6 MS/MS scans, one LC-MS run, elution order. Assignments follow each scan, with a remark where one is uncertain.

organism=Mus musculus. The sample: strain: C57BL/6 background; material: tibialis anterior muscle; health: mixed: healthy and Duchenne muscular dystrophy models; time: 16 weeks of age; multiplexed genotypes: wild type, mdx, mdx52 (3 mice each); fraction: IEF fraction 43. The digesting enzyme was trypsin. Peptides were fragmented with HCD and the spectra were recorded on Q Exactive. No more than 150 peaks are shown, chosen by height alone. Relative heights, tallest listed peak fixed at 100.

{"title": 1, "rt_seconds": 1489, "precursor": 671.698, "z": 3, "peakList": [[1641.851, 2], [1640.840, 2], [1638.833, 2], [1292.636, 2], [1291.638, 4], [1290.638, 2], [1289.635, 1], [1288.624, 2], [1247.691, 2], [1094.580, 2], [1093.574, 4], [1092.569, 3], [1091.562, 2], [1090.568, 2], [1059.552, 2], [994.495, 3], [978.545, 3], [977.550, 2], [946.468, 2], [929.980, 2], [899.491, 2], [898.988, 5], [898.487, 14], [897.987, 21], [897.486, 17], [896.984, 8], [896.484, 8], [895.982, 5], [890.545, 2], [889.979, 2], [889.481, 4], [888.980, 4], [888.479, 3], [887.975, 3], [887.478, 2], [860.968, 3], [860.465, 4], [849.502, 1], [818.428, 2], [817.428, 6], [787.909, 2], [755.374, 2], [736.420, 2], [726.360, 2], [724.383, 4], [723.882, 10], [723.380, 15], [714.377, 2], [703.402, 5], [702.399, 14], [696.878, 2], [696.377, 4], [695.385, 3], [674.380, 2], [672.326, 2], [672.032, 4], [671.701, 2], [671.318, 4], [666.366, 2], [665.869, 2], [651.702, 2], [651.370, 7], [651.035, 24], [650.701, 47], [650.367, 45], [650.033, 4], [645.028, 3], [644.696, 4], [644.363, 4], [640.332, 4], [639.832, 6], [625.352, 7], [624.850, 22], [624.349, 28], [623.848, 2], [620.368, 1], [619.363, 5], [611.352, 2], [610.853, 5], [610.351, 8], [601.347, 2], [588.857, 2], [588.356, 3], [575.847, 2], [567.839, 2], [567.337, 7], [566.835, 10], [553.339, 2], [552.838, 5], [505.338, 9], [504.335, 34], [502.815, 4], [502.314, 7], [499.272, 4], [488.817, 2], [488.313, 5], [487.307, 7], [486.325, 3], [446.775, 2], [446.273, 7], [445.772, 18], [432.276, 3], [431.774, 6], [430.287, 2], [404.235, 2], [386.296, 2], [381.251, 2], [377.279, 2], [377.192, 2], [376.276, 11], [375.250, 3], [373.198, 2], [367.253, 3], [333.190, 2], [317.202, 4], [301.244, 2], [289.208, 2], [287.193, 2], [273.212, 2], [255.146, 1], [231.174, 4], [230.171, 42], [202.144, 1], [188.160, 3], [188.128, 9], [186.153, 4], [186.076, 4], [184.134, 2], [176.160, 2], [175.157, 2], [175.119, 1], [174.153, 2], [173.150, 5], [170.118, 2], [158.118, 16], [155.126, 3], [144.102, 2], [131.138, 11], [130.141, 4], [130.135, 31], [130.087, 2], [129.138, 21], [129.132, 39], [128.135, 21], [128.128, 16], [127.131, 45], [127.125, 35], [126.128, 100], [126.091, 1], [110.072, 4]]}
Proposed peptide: [TMT6plex]-SSK[TMT6plex]ELEDM[Oxidation]N[Deamidated]QK[TMT6plex]
ID confidence: very strong
Peak labels: tag reporter = 126.128; tag reporter = 127.125; tag reporter = 127.131; tag reporter = 128.128; tag reporter = 128.135; tag reporter = 129.132; tag reporter = 129.138; tag reporter = 130.135; tag reporter = 130.141; tag reporter = 131.138; cleaved tag = 230.171; cleaved tag isotope = 231.174; a1 = 289.208; b1 = 317.202; y1 = 376.276; y1 isotope = 377.279; b3 2+ = 381.251; b2 = 404.235; b4 2+ = 445.772; b4 2+ isotope = 446.273; b4 2+ 2nd isotope = 446.775; y2-H2O = 486.325; y2-NH3 = 487.307; y2-NH3 isotope = 488.313; b5 2+ = 502.314; b5 2+ isotope = 502.815; y2 = 504.335; y2 isotope = 505.338; b6 2+ = 566.835; b6 2+ isotope = 567.337; b6 2+ 2nd isotope = 567.839; y3-H2O = 601.347; y3 = 619.363; y3 isotope = 620.368; b7 2+ = 624.349; b7 2+ isotope = 624.850; b7 2+ 2nd isotope = 625.352; precursor-CH4SO 3+ = 650.367; precursor-CH4SO 3+ isotope = 650.701; precursor-CH4SO 3+ 2nd isotope = 651.035; precursor-CH4SO 3+ 3rd isotope = 651.370; precursor 3+ = 671.701; precursor 3+ isotope = 672.032; y4-CH4SO = 702.399; y4-CH4SO isotope = 703.402; b9 2+ = 755.374; y5-CH4SO = 817.428; y5-CH4SO isotope = 818.428; y6-CH4SO = 946.468; y7-CH4SO = 1059.552; b7 = 1247.691

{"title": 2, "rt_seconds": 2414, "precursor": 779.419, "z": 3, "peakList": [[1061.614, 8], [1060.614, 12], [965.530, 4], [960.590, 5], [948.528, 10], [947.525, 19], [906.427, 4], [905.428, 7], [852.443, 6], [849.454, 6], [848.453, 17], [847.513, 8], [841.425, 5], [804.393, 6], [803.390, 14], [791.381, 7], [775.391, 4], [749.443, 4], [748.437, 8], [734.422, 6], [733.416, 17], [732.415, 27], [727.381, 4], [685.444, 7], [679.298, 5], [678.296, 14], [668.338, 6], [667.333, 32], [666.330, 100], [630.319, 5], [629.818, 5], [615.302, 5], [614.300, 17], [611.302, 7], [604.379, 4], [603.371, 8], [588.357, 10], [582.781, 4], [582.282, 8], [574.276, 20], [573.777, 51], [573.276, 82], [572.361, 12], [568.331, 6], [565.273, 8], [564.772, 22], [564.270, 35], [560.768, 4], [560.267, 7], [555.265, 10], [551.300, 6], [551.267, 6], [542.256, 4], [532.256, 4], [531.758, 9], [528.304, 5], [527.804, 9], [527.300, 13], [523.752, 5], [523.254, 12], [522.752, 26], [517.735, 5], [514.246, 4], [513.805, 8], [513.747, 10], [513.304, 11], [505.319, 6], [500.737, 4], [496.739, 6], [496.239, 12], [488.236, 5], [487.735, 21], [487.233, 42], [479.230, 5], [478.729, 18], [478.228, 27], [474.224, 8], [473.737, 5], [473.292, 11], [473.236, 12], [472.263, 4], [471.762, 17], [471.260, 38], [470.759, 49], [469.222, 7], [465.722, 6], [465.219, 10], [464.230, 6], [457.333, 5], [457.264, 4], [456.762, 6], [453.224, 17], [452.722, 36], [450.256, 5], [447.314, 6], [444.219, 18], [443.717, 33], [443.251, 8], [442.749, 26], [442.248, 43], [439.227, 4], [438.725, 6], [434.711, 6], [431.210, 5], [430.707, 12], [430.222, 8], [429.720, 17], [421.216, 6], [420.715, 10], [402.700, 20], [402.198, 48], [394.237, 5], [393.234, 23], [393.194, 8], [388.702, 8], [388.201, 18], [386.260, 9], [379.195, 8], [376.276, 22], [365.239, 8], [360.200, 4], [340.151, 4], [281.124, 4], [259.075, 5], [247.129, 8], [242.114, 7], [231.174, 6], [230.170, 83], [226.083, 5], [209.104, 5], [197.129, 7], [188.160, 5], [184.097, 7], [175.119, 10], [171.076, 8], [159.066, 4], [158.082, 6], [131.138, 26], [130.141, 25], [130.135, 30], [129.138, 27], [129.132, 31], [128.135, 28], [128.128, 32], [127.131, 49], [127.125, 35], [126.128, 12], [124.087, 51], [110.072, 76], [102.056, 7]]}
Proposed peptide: [TMT6plex]-YGTDHTSATLIVK[Succinyl]DEK[TMT6plex]
ID confidence: strong
Peak labels: E immonium = 102.056; H immonium = 110.072; tag reporter = 126.128; tag reporter = 127.125; tag reporter = 127.131; tag reporter = 128.128; tag reporter = 128.135; tag reporter = 129.132; tag reporter = 129.138; tag reporter = 130.135; tag reporter = 130.141; tag reporter = 131.138; cleaved tag = 230.170; cleaved tag isotope = 231.174; a1 = 365.239; y1 = 376.276; b5-H2O 2+ = 393.194; b1 = 393.234; b1 isotope = 394.237; b5 2+ = 402.198; b5 2+ isotope = 402.700; b6-H2O 2+ = 443.717; b6-H2O 2+ isotope = 444.219; b2 = 450.256; b6 2+ = 452.722; b6 2+ isotope = 453.224; b7-H2O 2+ = 487.233; b7-H2O 2+ isotope = 487.735; b7-H2O 2+ 2nd isotope = 488.236; b7 2+ = 496.239; b7 2+ isotope = 496.739; y2 = 505.319; b8-H2O 2+ = 522.752; b8-H2O 2+ isotope = 523.254; b8-H2O 2+ 2nd isotope = 523.752; b8 2+ = 531.758; b8 2+ isotope = 532.256; b3 = 551.300; b9-H2O 2+ = 573.276; b9-H2O 2+ isotope = 573.777; b9-H2O 2+ 2nd isotope = 574.276; b9 2+ = 582.282; b9 2+ isotope = 582.781; b10-H2O 2+ = 629.818; b10-H2O 2+ isotope = 630.319; b4 = 666.330; b4 isotope = 667.333; b4 2nd isotope = 668.338; a5 = 775.391; b5 = 803.390; b5 isotope = 804.393; y4 = 848.453; y4 isotope = 849.454; y5 = 947.525; y5 isotope = 948.528; y6 = 1060.614; y6 isotope = 1061.614

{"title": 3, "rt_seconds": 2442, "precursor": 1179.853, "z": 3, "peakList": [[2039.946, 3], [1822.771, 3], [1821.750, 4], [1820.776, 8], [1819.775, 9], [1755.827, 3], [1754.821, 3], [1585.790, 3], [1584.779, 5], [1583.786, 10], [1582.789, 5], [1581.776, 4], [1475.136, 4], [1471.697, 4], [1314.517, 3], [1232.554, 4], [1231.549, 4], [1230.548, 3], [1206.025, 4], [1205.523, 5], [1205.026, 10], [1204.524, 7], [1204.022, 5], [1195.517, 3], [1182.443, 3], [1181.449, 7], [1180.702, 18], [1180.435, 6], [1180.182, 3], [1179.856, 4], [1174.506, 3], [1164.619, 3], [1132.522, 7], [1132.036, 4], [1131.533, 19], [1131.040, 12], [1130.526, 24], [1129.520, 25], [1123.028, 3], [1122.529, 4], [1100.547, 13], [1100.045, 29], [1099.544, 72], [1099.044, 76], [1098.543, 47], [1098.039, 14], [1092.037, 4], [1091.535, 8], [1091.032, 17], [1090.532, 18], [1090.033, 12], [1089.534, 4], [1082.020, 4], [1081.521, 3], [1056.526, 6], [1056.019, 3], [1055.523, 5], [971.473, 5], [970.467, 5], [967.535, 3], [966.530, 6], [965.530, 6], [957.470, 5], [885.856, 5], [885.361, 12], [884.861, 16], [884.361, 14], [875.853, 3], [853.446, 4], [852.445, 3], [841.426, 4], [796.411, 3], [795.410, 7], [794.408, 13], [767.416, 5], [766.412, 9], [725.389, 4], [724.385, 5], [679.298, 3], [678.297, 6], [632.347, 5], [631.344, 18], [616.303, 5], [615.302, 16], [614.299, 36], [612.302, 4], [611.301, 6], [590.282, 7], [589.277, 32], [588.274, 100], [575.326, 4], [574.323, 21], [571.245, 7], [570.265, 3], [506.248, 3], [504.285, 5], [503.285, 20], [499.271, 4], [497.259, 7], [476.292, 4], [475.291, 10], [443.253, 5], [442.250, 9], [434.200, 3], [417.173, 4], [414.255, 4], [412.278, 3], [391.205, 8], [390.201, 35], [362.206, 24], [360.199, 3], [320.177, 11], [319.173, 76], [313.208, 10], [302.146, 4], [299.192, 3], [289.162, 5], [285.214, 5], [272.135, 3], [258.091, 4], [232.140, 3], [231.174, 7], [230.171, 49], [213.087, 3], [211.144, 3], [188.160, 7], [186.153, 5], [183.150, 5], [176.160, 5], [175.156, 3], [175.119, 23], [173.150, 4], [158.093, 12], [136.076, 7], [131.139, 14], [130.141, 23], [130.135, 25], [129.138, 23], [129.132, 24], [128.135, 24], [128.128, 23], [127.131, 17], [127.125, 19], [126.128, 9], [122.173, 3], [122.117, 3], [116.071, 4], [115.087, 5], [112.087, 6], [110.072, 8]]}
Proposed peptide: [TMT6plex]-C[Carbamidomethyl]LAGYYGDPIIGSGDHC[Carbamidomethyl]RPC[Carbamidomethyl]PC[Carbamidomethyl]PDGPDSGR selected as M+2
ID confidence: strong
Peak labels: H immonium = 110.072; R-NH3 immonium = 112.087; tag reporter = 126.128; tag reporter = 127.125; tag reporter = 127.131; tag reporter = 128.128; tag reporter = 128.135; tag reporter = 129.132; tag reporter = 129.138; tag reporter = 130.135; tag reporter = 130.141; tag reporter = 131.139; Y immonium = 136.076; y1-NH3 = 158.093; y1 = 175.119; internal PI-CO = 183.150; internal PI = 211.144; internal DP = 213.087; cleaved tag = 230.171; cleaved tag isotope = 231.174; y2 = 232.140; internal PC[Carbamidomethyl] = 258.091; y3-NH3 = 302.146; y3 = 319.173; y3 isotope = 320.177; a1 = 362.206; b1 = 390.201; b1 isotope = 391.205; y4-NH3 = 417.173; y4 = 434.200; a2 = 475.291; a2 isotope = 476.292; b2 = 503.285; b2 isotope = 504.285; y6-H2O = 570.265; y6-NH3 = 571.245; b3 = 574.323; b3 isotope = 575.326; y6 = 588.274; y6 isotope = 589.277; y6 2nd isotope = 590.282; b4 = 631.344; b4 isotope = 632.347; a5 = 766.412; a5 isotope = 767.416; b5 = 794.408; b5 isotope = 795.410; b5 2nd isotope = 796.411; y15-NH3 2+ = 875.853; y15 2+ = 884.361; y15 2+ isotope = 884.861; y15 2+ 2nd isotope = 885.361; y15 2+ 3rd isotope = 885.856; b6 = 957.470; b8 = 1129.520; b8 isotope = 1130.526; b8 2nd isotope = 1131.533; y22-NH3 2+ = 1195.517; y22 2+ = 1204.022; y22 2+ isotope = 1204.524; y22 2+ 2nd isotope = 1205.026; y22 2+ 3rd isotope = 1205.523; b20-NH3 2+ = 1231.549; y12 = 1314.517

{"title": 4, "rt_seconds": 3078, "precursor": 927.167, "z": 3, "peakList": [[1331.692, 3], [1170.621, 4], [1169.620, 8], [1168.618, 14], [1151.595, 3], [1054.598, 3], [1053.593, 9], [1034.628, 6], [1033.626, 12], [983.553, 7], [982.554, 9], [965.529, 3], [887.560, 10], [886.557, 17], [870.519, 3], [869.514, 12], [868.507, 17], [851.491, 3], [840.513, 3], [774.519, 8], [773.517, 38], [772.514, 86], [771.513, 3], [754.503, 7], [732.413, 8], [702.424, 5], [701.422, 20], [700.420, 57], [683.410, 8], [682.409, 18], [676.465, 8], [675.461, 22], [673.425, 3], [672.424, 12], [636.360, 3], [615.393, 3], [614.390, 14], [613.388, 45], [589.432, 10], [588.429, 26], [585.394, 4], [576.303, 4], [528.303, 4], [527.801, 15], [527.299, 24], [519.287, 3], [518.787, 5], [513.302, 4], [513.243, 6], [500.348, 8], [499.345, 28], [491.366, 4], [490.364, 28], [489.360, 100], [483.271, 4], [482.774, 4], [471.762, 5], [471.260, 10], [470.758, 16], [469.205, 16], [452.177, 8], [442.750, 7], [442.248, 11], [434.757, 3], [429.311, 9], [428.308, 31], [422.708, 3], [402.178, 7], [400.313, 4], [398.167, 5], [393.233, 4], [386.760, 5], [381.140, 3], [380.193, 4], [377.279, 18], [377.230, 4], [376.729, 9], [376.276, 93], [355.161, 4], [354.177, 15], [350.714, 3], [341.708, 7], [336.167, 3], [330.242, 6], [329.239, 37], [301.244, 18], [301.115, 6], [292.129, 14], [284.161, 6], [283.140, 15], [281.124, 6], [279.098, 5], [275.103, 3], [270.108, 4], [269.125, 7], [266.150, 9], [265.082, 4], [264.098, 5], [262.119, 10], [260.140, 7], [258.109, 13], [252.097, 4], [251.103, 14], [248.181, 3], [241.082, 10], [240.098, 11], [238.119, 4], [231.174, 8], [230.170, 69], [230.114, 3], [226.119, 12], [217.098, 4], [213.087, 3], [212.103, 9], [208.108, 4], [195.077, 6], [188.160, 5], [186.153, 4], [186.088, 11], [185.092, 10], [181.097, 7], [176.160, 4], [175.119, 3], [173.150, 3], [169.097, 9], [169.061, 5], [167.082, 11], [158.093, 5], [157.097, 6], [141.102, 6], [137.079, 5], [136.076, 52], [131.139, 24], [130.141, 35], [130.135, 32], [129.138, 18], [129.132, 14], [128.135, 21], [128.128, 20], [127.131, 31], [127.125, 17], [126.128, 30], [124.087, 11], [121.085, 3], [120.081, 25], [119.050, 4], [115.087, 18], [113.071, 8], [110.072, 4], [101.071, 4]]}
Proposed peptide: [TMT6plex]-VVANSPANADYQ[Deamidated]ERFNPSVLK[TMT6plex] selected as M+1
ID confidence: moderate
Alternatives: [TMT6plex]-VVANSPANADYQERFNPSVLK[TMT6plex] selected as M+2 (very weak)
Peak labels, assuming the first: F immonium = 120.081; F immonium isotope = 121.085; tag reporter = 126.128; tag reporter = 127.125; tag reporter = 127.131; tag reporter = 128.128; tag reporter = 128.135; tag reporter = 129.132; tag reporter = 129.138; tag reporter = 130.135; tag reporter = 130.141; tag reporter = 131.139; Y immonium = 136.076; Y immonium isotope = 137.079; internal PA-CO = 141.102; internal SP-CO = 157.097; internal AN-CO = 158.093; internal SP-H2O = 167.082; internal PA = 169.097; internal SP = 185.092; internal AN = 186.088; internal NP = 212.103; cleaved tag = 230.170; cleaved tag isotope = 231.174; internal DY-CO = 251.103; internal FN = 262.119; internal PSV-H2O = 266.150; internal DY = 279.098; internal PAN = 283.140; internal PSV = 284.161; internal NAD = 301.115; a1 = 301.244; b1 = 329.239; b1 isotope = 330.242; internal PANA = 354.177; y1 = 376.276; y1 isotope = 377.279; y5 2+ = 386.760; a2 = 400.313; b2 = 428.308; b2 isotope = 429.311; internal PANAD = 469.205; y2 = 489.360; y2 isotope = 490.364; y2 2nd isotope = 491.366; b3 = 499.345; b3 isotope = 500.348; a4 = 585.394; y3 = 588.429; y3 isotope = 589.432; b4 = 613.388; b4 isotope = 614.390; b4 2nd isotope = 615.393; a5 = 672.424; a5 isotope = 673.425; y4 = 675.461; y4 isotope = 676.465; b5-H2O = 682.409; b5-H2O isotope = 683.410; b5 = 700.420; b5 isotope = 701.422; b5 2nd isotope = 702.424; y5-H2O = 754.503; y5 = 772.514; y5 isotope = 773.517; y5 2nd isotope = 774.519; a7 = 840.513; b7-NH3 = 851.491; b7 = 868.507; b7 isotope = 869.514; b7 2nd isotope = 870.519; y6 = 886.557; y6 isotope = 887.560; b8-NH3 = 965.529; b8 = 982.554; b8 isotope = 983.553; y7 = 1033.626; y7 isotope = 1034.628; b9 = 1053.593; b9 isotope = 1054.598; b10-NH3 = 1151.595; b10 = 1168.618; b10 isotope = 1169.620; b10 2nd isotope = 1170.621; b11 = 1331.692

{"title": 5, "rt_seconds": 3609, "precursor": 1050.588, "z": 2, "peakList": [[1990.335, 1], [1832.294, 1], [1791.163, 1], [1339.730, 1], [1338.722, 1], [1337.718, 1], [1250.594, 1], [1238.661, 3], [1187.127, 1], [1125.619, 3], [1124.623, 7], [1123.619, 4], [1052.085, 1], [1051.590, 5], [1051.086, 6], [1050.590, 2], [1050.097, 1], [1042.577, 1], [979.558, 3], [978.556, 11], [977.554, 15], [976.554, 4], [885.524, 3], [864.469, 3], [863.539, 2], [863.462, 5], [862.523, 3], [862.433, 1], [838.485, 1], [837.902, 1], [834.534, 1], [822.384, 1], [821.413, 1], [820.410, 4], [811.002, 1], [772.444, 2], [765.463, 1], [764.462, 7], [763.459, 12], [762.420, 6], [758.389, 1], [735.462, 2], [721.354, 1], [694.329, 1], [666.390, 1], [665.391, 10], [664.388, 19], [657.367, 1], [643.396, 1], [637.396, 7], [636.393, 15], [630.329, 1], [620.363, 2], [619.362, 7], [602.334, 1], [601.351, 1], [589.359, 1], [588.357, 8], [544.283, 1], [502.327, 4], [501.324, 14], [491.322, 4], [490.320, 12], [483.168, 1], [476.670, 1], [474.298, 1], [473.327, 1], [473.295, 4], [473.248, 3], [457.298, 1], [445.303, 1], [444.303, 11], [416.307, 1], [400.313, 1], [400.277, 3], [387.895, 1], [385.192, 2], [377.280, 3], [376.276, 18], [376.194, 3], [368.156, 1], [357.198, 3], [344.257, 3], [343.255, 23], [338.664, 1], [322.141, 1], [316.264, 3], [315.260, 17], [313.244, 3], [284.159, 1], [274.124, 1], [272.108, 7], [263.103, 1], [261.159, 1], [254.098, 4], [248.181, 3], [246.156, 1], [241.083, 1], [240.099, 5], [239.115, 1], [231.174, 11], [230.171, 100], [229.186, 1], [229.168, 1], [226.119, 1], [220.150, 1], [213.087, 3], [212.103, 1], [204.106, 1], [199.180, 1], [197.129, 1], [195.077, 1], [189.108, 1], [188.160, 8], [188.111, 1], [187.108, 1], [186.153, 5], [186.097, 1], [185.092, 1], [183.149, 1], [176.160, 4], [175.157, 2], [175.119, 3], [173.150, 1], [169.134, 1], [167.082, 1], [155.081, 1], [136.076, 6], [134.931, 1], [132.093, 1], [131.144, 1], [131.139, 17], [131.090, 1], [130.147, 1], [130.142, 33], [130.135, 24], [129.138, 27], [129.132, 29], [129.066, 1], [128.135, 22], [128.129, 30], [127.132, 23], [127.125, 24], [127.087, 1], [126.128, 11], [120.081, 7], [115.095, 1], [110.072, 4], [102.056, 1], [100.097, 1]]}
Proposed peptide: [TMT6plex]-ITGYVVDFLTE[Methyl]ENK[TMT6plex]
ID confidence: strong
Peak labels: E immonium = 102.056; F immonium = 120.081; tag reporter = 126.128; tag reporter = 127.125; tag reporter = 127.132; tag reporter = 128.129; tag reporter = 128.135; tag reporter = 129.132; tag reporter = 129.138; tag reporter = 130.135; tag reporter = 130.142; tag reporter = 130.147; tag reporter = 131.139; tag reporter = 131.144; Y immonium = 136.076; cleaved tag = 230.171; cleaved tag isotope = 231.174; internal FL = 261.159; internal DF = 263.103; a1 = 315.260; a1 isotope = 316.264; internal TGY = 322.141; b1 = 343.255; b1 isotope = 344.257; y1 = 376.276; y1 isotope = 377.280; a2 = 416.307; b2 = 444.303; b2 isotope = 445.303; y2-NH3 = 473.295; a3 = 473.327; y2-NH3 isotope = 474.298; y2 = 490.320; y2 isotope = 491.322; b3 = 501.324; b3 isotope = 502.327; y3-H2O = 601.351; y3-NH3 = 602.334; y3 = 619.362; y3 isotope = 620.363; a4 = 636.393; a4 isotope = 637.396; b4 = 664.388; b4 isotope = 665.391; b4 2nd isotope = 666.390; a5 = 735.462; y4 = 762.420; b5 = 763.459; b5 isotope = 764.462; b5 2nd isotope = 765.463; a6 = 834.534; b6 = 862.523; y5 = 863.462; y5 isotope = 864.469; y6 = 976.554; b7 = 977.554; b7 isotope = 978.556; b7 2nd isotope = 979.558; precursor 2+ = 1050.590; precursor 2+ isotope = 1051.086; precursor 2+ 2nd isotope = 1051.590; precursor 2+ 3rd isotope = 1052.085; y7 = 1123.619; b8 = 1124.623; b8 isotope = 1125.619; y9 = 1337.718; y9 isotope = 1338.722; y9 2nd isotope = 1339.730

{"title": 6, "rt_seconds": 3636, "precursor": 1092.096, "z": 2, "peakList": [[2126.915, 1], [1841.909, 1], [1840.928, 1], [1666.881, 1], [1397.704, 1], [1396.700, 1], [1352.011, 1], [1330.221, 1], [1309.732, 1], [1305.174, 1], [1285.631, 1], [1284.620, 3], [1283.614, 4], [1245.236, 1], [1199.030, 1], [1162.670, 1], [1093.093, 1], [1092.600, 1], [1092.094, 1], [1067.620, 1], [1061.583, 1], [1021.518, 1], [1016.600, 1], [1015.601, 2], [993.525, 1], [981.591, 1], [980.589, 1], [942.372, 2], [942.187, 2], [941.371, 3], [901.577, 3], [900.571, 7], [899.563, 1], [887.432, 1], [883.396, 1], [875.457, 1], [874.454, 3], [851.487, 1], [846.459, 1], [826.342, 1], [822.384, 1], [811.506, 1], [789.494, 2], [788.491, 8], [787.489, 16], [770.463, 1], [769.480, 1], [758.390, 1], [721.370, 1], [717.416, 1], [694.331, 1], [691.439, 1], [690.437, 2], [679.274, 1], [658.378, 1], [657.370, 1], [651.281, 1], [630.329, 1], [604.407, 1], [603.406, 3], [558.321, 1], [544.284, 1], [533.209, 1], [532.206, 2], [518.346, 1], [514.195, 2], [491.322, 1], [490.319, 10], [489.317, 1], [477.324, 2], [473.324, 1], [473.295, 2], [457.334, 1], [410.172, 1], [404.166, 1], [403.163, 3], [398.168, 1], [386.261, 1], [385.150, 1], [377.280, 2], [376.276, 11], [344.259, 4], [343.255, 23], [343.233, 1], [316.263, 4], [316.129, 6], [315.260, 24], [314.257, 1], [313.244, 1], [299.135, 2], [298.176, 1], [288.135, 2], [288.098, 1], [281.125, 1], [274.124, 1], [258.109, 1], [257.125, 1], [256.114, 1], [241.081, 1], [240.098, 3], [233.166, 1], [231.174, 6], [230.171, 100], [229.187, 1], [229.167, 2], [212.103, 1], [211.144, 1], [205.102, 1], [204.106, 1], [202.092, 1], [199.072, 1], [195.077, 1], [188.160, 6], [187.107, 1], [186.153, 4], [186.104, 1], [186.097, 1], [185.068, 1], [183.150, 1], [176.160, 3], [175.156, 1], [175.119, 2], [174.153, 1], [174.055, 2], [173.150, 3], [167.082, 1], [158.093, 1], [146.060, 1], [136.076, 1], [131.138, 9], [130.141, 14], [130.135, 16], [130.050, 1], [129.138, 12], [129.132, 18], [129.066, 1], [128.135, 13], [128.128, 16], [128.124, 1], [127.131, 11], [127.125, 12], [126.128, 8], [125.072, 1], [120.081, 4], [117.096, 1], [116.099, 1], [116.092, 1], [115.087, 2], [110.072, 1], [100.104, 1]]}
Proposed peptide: [TMT6plex]-IPW[Dioxidation]SEFFDLPSLNK[TMT6plex]
ID confidence: strong
Peak labels: F immonium = 120.081; tag reporter = 126.128; tag reporter = 127.125; tag reporter = 127.131; tag reporter = 128.124; tag reporter = 128.128; tag reporter = 128.135; tag reporter = 129.132; tag reporter = 129.138; tag reporter = 130.135; tag reporter = 130.141; tag reporter = 131.138; internal LP-CO = 183.150; internal LP = 211.144; cleaved tag = 230.171; cleaved tag isotope = 231.174; internal PW[Dioxidation]-CO = 288.135; internal LPS = 298.176; a1 = 315.260; internal PW[Dioxidation] = 316.129; a1 isotope = 316.263; b1 = 343.255; b1 isotope = 344.259; y1 = 376.276; y1 isotope = 377.280; internal PW[Dioxidation]S-H2O = 385.150; internal PW[Dioxidation]S = 403.163; internal PW[Dioxidation]S isotope = 404.166; internal FFD = 410.172; y2-NH3 = 473.295; y2 = 490.319; y2 isotope = 491.322; internal PW[Dioxidation]SE = 532.206; internal PW[Dioxidation]SE isotope = 533.209; y3 = 603.406; y3 isotope = 604.407; internal PW[Dioxidation]SEF = 679.274; y4 = 690.437; y4 isotope = 691.439; y5-H2O = 769.480; y5-NH3 = 770.463; y5 = 787.489; y5 isotope = 788.491; y5 2nd isotope = 789.494; internal PW[Dioxidation]SEFF = 826.342; a5 = 846.459; b5 = 874.454; b5 isotope = 875.457; y6 = 900.571; y6 isotope = 901.577; a6 = 993.525; y7 = 1015.601; y7 isotope = 1016.600; b6 = 1021.518; precursor 2+ = 1092.094; precursor 2+ isotope = 1092.600; y8 = 1162.670; b8 = 1283.614; b8 isotope = 1284.620; b8 2nd isotope = 1285.631; y9 = 1309.732; b9 = 1396.700; b9 isotope = 1397.704; y13 = 1840.928